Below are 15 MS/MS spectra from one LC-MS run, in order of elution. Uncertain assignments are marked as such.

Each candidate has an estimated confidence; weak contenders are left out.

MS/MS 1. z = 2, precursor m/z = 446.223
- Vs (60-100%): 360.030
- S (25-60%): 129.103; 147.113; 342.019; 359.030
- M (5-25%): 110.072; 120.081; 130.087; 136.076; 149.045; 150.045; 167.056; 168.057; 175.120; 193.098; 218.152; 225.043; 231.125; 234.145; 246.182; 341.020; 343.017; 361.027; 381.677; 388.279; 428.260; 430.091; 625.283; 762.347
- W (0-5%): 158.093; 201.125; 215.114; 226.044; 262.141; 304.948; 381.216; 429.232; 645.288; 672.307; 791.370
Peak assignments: 147.11 [y_1 +K]; 234.15 [y_2 +S]; 381.22 [y_3 +F]; 625.28 [y_5 +ED]; 762.35 [y_6 +H]; 381.68 [y_6(2+)]; 129.10 [y_1-H2O]; 130.09 [y_1-NH3]; 110.07 [imm H]; 120.08 [imm F]
Plausible peptides:
  KHEDFSK as its M+1 isotope | very high, 99%
Modified residues: none; Molecular formula: C39H59N11O13; Explained intensity: 29%; Backbone bonds with an ion: 5 of 6; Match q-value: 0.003; Measured neutral mass: 890.431 Da (M+1 peak)

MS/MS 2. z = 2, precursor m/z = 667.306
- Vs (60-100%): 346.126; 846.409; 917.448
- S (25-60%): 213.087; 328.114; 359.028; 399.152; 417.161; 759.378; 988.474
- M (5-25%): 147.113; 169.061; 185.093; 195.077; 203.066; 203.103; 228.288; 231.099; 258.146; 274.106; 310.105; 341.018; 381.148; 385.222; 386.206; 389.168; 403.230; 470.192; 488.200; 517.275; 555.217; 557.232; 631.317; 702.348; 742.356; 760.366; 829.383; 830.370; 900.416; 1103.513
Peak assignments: 147.11 [y_1 +K]; 403.23 [y_3 +QQ]; 517.28 [y_4 +N]; 631.32 [y_5 +N]; 702.35 [y_6 +A]; 759.38 [y_7 +G]; 846.41 [y_8 +S]; 917.45 [y_9 +A]; 1103.51 [y_11 +DA]; 231.10 [b_2 +(ac)-TS]; 346.13 [b_3 +D]; 417.16 [b_4 +A]; 488.20 [b_5 +A]; 258.15 [y_2-NH3]; 385.22 [y_3-H2O]; 386.21 [y_3-NH3]; 742.36 [y_7-NH3]; 829.38 [y_8-NH3]; 900.42 [y_9-NH3]; 213.09 [b_2-H2O]; 328.11 [b_3-H2O]; 399.15 [b_4-H2O]; 470.19 [b_5-H2O]; 203.10 [a_2]; 389.17 [a_4]; 203.07 [int. SD]; 274.11 [int. SDA]
Plausible peptides:
  (ac)-TSDAASGANNQQK | high, 85%
Modified residues: acetylation on the N-terminus; Molecular formula: C51H84N18O24; Explained intensity: 80%; Backbone bonds with an ion: 10 of 12; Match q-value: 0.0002; Measured neutral mass: 1332.597 Da

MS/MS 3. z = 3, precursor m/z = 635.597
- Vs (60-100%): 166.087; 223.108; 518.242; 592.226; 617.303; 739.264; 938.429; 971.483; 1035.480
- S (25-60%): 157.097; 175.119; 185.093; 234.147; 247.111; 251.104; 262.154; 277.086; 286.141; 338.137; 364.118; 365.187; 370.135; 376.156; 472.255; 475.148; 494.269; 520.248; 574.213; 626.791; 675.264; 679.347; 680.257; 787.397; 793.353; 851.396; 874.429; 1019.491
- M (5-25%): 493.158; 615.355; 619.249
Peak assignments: 494.27 [y_4]; 679.35 [y_6 +GQ]; 851.40 [y_8 +GD]; 938.43 [y_9 +S]; 1035.48 [y_10 +P]; 518.24 [y_10(2+)]; 739.26 [b_6]; 787.40 [y_8-CH4SO]; 874.43 [y_9-CH4SO]; 971.48 [y_10-CH4SO]
Plausible peptides:
  VMESEM(diox)MPSGDGQTM(ox)VK | very low, 25%
  VM(diox)ESEMMPSGDGQTM(ox)VK | very low, 10%
Measured neutral mass: 1903.769 Da

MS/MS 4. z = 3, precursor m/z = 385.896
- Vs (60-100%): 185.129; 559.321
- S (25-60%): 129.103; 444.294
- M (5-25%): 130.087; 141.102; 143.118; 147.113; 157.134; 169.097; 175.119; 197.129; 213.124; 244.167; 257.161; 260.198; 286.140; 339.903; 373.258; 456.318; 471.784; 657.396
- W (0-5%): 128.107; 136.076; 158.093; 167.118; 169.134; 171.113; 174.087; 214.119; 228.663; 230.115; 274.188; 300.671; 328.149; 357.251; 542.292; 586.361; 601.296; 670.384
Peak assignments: 147.11 [y_1 +K]; 260.20 [y_2 +L]; 456.32 [y_4 +PV]; 228.66 [y_4(2+)]; 471.78 [y_9(2+)]; 214.12 [b_2 +VN]; 601.30 [b_6]; 129.10 [y_1-H2O]; 130.09 [y_1-NH3]
Plausible peptides:
  VNSGDKVPVLK | high, 85%
Modified residues: none; Molecular formula: C51H90N14O16; Explained intensity: 20%; Backbone bonds with an ion: 5 of 10; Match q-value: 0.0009; Measured neutral mass: 1154.666 Da

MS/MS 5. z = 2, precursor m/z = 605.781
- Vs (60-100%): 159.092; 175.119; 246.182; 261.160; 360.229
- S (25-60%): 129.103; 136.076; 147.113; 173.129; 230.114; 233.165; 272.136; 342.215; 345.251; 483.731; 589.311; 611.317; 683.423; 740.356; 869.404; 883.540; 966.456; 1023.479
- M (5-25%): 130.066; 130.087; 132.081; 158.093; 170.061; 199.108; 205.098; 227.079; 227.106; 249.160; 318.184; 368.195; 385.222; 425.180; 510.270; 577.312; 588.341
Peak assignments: 175.12 [y_1 +R]; 510.27 [y_4 +TAY]; 611.32 [y_5 +T]; 740.36 [y_6 +E]; 869.40 [y_7 +E]; 966.46 [y_8 +P]; 483.73 [y_8(2+)]; 1023.48 [y_9 +G]; 158.09 [y_1-NH3]; 136.08 [imm Y]; 159.09 [imm W]
Plausible peptides:
  WGPEETTAYR as its M+1 isotope | very high, 99%
Modified residues: none; Molecular formula: C54H76N14O18; Explained intensity: 34%; Backbone bonds with an ion: 7 of 9; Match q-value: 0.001; Measured neutral mass: 1209.547 Da (M+1 peak)

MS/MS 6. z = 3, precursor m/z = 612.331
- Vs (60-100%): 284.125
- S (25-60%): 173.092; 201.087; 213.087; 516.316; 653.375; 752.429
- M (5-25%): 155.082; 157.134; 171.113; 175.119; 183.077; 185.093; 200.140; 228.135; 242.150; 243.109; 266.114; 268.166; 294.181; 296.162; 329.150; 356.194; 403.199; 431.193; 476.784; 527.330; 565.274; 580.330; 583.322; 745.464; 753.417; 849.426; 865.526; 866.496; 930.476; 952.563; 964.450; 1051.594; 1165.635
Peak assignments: 516.32 [y_5]; 653.38 [y_6 +H]; 865.53 [y_8 +LV]; 1051.59 [y_10 +GE]; 1165.64 [y_11 +N]; 583.32 [y_11(2+)]; 201.09 [b_2 +EA]; 183.08 [b_2-H2O]; 296.16 [b_3-H2O]; 173.09 [a_2]; 356.19 [int. IQN]
Plausible peptides:
  EAIQNLNGELVHGQAIK as its M+1 isotope | low, 60%
  EAIQN(deam)LNGELVHGQAIK | very low, 20%
  EAIQ(deam)NLNGELVHGQAIK | very low, 5%
Measured neutral mass: 1833.971 Da (M+1 peak)

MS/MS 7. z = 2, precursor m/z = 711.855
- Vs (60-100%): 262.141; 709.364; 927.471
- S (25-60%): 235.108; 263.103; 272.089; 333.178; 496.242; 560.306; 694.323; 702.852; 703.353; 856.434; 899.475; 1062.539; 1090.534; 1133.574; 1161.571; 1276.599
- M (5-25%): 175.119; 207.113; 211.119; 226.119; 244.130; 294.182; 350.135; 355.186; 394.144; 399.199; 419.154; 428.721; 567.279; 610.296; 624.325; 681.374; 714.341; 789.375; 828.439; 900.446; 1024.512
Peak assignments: 262.14 [y_2 +DK]; 333.18 [y_3 +A]; 567.28 [y_5 +AY]; 714.34 [y_6 +F]; 1024.51 [y_9 +PNV]; 399.20 [b_3 +(ac)-ARE]; 610.30 [b_5 +PN]; 709.36 [b_6 +V]; 355.19 [b_6(2+)]; 856.43 [b_7 +F]; 428.72 [b_7(2+)]; 927.47 [b_8 +A]; 1090.53 [b_9 +Y]; 1161.57 [b_10 +A]; 1276.60 [b_11 +D]; 244.13 [y_2-H2O]; 681.37 [a_6]; 828.44 [a_7]; 899.48 [a_8]; 1062.54 [a_9]; 1133.57 [a_10]; 702.85 [parent-H2O(2+)]; 207.11 [int. AY-CO]; 235.11 [int. AY]; 350.14 [int. YAD]; 703.35 [parent-H2O(2+) 13C]
Plausible peptides:
  (ac)-AREPNVFAYADK | low, 50%
Measured neutral mass: 1421.695 Da

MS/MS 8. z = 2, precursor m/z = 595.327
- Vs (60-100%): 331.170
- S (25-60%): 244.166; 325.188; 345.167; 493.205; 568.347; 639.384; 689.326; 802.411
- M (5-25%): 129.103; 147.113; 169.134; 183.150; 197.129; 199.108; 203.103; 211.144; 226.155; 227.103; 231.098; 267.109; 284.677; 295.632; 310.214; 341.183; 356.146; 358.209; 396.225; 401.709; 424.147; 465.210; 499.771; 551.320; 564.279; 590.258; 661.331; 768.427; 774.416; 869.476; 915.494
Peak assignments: no ion series assigned
Plausible peptides: unknown
Measured neutral mass: 1188.639 Da

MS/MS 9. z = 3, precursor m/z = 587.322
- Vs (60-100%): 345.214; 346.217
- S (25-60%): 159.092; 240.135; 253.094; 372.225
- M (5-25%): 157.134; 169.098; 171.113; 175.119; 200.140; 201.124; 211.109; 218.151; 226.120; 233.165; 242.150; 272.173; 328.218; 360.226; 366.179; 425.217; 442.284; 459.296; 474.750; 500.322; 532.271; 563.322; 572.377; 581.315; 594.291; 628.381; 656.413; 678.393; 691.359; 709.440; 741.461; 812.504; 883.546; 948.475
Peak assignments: 372.23 [y_3 +PQK]; 500.32 [y_4 +K]; 628.38 [y_5 +Q]; 741.46 [y_6 +L]; 812.50 [y_7 +A]; 883.55 [y_8 +A]; 240.14 [b_4(2+)]; 594.29 [b_5 +D]; 242.15 [y_4-NH3(2+)]; 211.11 [b_2-H2O]; 201.12 [a_2]; 581.32 [parent-H2O(3+)]; 366.18 [int. IHD]; 159.09 [imm W]
Plausible peptides:
  (ac)-VSIHDPWAALQKPQK | moderate, 80%
Measured neutral mass: 1758.944 Da

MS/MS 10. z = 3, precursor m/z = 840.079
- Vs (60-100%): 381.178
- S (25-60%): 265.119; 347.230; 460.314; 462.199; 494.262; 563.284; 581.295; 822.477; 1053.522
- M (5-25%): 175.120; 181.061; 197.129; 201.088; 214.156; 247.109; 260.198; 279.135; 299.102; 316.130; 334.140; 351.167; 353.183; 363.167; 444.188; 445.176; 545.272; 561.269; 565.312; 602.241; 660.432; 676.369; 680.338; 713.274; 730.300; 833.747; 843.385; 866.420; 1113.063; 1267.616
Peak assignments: 175.12 [y_1 +R]; 565.31 [y_5]; 680.34 [y_6 +D]; 866.42 [y_7 +W]; 1267.62 [y_11]; 265.12 [a_2]; 833.75 [parent-NH3(3+)]
Plausible peptides:
  EYGDTELKVTISADKWDGVAYR as its M+2 isotope | low, 60%
Measured neutral mass: 2517.215 Da (M+2 peak)

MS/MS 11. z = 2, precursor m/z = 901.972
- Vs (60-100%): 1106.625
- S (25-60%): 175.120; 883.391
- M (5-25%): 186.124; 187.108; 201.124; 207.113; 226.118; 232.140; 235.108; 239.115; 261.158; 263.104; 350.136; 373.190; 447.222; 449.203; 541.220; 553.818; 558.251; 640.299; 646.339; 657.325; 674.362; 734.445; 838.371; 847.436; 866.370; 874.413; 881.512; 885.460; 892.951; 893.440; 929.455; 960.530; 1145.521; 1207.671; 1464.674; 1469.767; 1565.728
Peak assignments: 734.45 [y_6]; 881.51 [y_7 +F]; 1106.63 [y_9 +PQ]; 553.82 [y_9(2+)]; 1207.67 [y_10 +T]; 1469.77 [y_12 +DF]; 187.11 [b_2 +VS]; 449.20 [b_4 +FD]; 350.14 [int. SFD]; 373.19 [int. PQF]
Plausible peptides:
  VSFDFTPQFSTTK(cam)LK | low, 50%
  VSFDFTPQFSTTKLK(cam) | very low, 20%
Measured neutral mass: 1801.929 Da

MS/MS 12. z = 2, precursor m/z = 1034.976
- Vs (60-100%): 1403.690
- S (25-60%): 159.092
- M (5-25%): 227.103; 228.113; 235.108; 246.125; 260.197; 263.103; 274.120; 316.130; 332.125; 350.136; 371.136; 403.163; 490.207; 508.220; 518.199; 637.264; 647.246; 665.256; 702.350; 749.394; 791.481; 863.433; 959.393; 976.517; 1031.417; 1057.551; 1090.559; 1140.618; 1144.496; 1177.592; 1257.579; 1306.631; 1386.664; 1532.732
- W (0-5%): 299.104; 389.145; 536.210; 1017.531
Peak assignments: 260.20 [y_2 +IK]; 749.39 [y_6]; 863.43 [y_7 +N]; 976.52 [y_8 +L]; 1090.56 [y_9 +N]; 1177.59 [y_10 +S]; 1306.63 [y_11 +E]; 1403.69 [y_12 +P]; 702.35 [y_12(2+)]; 1532.73 [y_13 +E]; 263.10 [b_2 +FD]; 350.14 [b_3 +S]; 536.21 [b_4 +W]; 665.26 [b_5 +E]; 1386.66 [y_12-NH3]; 332.13 [b_3-H2O]; 647.25 [b_5-H2O]; 235.11 [a_2]; 508.22 [a_4]; 637.26 [a_5]; 227.10 [int. EP]; 246.13 [int. SW-CO]; 274.12 [int. SW]; 316.13 [int. WE]; 371.14 [int. DSW-H2O]; 389.15 [int. DSW]; 403.16 [int. SWE]; 159.09 [imm W]
Plausible peptides:
  FDSWEPESNLNC(cam)SELIK as its M+1 isotope | very high, 99%
Modified residues: carbamidomethylation on C12; Molecular formula: C90H134N22O32S; Explained intensity: 77%; Backbone bonds with an ion: 11 of 16; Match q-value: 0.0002; Measured neutral mass: 2067.937 Da (M+1 peak)

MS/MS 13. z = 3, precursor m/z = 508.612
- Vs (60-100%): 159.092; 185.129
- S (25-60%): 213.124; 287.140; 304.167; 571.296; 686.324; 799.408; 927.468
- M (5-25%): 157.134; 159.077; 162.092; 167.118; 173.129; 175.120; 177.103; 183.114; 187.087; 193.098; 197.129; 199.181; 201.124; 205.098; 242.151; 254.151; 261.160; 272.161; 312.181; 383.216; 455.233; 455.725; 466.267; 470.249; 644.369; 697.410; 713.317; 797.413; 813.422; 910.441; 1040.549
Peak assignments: 175.12 [y_1 +R]; 312.18 [y_2 +H]; 383.22 [y_3 +A]; 470.25 [y_4 +S]; 571.30 [y_5 +T]; 686.32 [y_6 +D]; 799.41 [y_7 +L]; 927.47 [y_8 +Q]; 1040.55 [y_9 +L]; 213.12 [b_2 +(ac)-GL]; 910.44 [y_8-NH3]; 455.23 [y_8-H2O(2+)]; 455.73 [y_8-NH3(2+)]; 466.27 [b_5-H2O]; 185.13 [a_2]; 159.08 [int. SA]; 173.13 [int. IS-CO]; 183.11 [int. IS-H2O]; 201.12 [int. IS]; 242.15 [int. LQ]; 254.15 [int. ISA-H2O]; 272.16 [int. ISA]
Plausible peptides:
  (ac)-GLISALQLDTSAHR | high, 85%
Modified residues: acetylation on the N-terminus; Molecular formula: C65H110N20O22; Explained intensity: 57%; Backbone bonds with an ion: 10 of 13; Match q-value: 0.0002; Measured neutral mass: 1522.814 Da

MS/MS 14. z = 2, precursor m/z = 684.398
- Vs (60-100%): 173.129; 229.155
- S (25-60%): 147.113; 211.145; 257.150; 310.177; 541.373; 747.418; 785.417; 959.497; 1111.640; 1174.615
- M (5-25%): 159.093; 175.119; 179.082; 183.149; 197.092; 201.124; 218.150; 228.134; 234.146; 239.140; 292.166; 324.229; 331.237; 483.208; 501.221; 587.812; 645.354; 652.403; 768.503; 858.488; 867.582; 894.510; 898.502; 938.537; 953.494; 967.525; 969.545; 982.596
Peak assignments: 147.11 [y_1 +K]; 218.15 [y_2 +A]; 331.24 [y_3 +I]; 541.37 [y_5 +PI]; 768.50 [y_7 +VQ]; 982.60 [y_9 +DV]; 1111.64 [y_10 +E]; 257.15 [b_2 +(ac)-TL]; 501.22 [b_4 +ED]; 201.12 [y_2-NH3]; 652.40 [y_6-NH3]; 239.14 [b_2-H2O]; 483.21 [b_4-H2O]; 229.16 [a_2]; 183.15 [int. PI-CO]; 211.15 [int. PI]; 228.13 [int. VQ]; 324.23 [int. PII]
Plausible peptides:
  (ac)-TLEDVVQPIIAK | high, 85%
Modified residues: acetylation on the N-terminus; Molecular formula: C62H106N14O20; Explained intensity: 49%; Backbone bonds with an ion: 8 of 11; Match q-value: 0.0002; Measured neutral mass: 1366.781 Da

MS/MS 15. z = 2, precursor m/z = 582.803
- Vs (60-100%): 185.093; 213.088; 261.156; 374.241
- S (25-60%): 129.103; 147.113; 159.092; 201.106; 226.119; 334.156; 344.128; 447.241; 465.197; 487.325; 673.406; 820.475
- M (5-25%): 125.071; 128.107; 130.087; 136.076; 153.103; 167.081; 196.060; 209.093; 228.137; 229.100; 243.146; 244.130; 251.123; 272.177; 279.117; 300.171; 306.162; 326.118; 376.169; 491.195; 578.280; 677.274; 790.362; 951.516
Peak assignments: 147.11 [y_1 +K]; 261.16 [y_2 +N]; 374.24 [y_3 +I]; 487.33 [y_4 +I]; 673.41 [y_5 +W]; 820.48 [y_6 +F]; 951.52 [y_7 +M]; 213.09 [b_2 +DP]; 344.13 [b_3 +M]; 491.20 [b_4 +F]; 677.27 [b_5 +W]; 790.36 [b_6 +I]; 129.10 [y_1-H2O]; 130.09 [y_1-NH3]; 243.15 [y_2-H2O]; 244.13 [y_2-NH3]; 326.12 [b_3-H2O]; 185.09 [a_2]; 201.11 [int. PM-CO]; 228.14 [int. IN]; 229.10 [int. PM]; 251.12 [int. MF-CO]; 272.18 [int. WI-CO]; 279.12 [int. MF]; 300.17 [int. WI]; 306.16 [int. FW-CO]; 334.16 [int. FW]; 376.17 [int. PMF]; 447.24 [int. FWI]; 465.20 [int. MFW]; 578.28 [int. MFWI]; 159.09 [imm W]
Plausible peptides:
  DPMFWIINK as its M+1 isotope | very high, 99%
Modified residues: none; Molecular formula: C56H82N12O13S; Explained intensity: 90%; Backbone bonds with an ion: 7 of 8; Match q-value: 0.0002; Measured neutral mass: 1163.591 Da (M+1 peak)

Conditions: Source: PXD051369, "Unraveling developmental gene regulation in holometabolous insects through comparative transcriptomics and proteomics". The sample originates from Bombyx mori. Developmental time course of the silkworm Bombyx mori covering egg, larval, pupal and adult stages, profiled by paired proteomics and 3' RNA-seq from the same whole-animal samples. Five pooled replicates per timepoint were measured by label-free single-shot proteomics to characterise stage-specific protein dynamics and compare them with transcripts and with Drosophila melanogaster. Sample conditions: material: whole animal; time: pupa, day 3 post-pupation; stage: pupa. Protein digestion was performed with trypsin. Instrument: Orbitrap Exploris 480, HCD.